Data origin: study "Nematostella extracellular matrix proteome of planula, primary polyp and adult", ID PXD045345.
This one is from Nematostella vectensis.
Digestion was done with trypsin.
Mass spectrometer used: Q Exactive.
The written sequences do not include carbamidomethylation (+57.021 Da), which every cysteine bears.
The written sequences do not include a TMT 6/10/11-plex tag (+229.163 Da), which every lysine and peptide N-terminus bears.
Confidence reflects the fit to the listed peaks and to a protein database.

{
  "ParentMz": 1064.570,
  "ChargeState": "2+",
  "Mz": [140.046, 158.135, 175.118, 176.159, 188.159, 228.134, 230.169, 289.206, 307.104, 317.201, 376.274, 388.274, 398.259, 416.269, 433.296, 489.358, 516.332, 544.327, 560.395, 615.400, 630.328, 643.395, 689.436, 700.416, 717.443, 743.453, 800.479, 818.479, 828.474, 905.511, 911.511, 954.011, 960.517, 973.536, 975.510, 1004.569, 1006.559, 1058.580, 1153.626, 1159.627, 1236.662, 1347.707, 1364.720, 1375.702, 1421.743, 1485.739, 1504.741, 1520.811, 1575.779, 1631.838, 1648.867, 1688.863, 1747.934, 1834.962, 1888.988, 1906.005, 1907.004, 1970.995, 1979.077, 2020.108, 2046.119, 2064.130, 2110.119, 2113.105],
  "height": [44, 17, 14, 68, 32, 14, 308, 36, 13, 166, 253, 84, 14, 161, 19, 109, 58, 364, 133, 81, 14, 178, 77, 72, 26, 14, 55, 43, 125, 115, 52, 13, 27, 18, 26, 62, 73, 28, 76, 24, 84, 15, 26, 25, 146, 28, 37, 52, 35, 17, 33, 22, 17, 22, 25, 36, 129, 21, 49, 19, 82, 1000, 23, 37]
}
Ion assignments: 376.274 -> y1, 489.358 -> y2, 560.395 -> y3, 689.436 -> y4, 818.479 -> y5, 905.511 -> y6, 1006.559 -> y7, 1153.626 -> y8, 1485.739 -> y11, 317.201 -> b1, 416.269 -> b2, 544.327 -> b3, 643.395 -> b4, 700.416 -> b5, 828.474 -> b6, 975.510 -> b7, 1236.662 -> y9-CH4SO, 1364.720 -> y10-CH4SO, 1421.743 -> y11-CH4SO, 1520.811 -> y12-CH4SO, 1648.867 -> y13-CH4SO, 1747.934 -> y14-CH4SO, 398.259 -> b2-H2O, 911.511 -> b7-CH4SO, 1058.580 -> b8-CH4SO, 1159.627 -> b9-CH4SO, 1375.702 -> b11-CH4SO, 1504.741 -> b12-CH4SO, 1575.779 -> b13-CH4SO, 1688.863 -> b14-CH4SO, 289.206 -> a1, 388.274 -> a2, 516.332 -> a3, 615.400 -> a4, 800.479 -> a6, 228.134 -> internal VQ, 230.169 -> cleaved tag
Likeliest peptide: SVQVGQM[Oxidation]FTSEEALK, 99%
Calculated mass: 2127.1288 Da | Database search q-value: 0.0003 | Measured neutral mass: 2127.125 Da | Residues whose order the peaks leave open: none